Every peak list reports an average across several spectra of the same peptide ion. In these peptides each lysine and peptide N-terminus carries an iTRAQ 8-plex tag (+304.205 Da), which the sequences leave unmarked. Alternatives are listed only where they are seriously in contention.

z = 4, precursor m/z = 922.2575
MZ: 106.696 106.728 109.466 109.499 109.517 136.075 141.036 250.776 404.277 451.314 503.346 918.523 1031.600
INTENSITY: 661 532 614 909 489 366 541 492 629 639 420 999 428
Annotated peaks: {"b7": 918.52, "y1": 451.31, "b1": 404.28, "b8": 1031.60, "b2": 503.35, "immonium Y": 136.08}
Call: VVSVGDGIAQVYGLNEIQAGEMVLFANGVK (prob. 0.60); alternatively anything else (prob. 0.40)

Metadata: Biological source: Arabidopsis thaliana. Acquired with HCD fragmentation.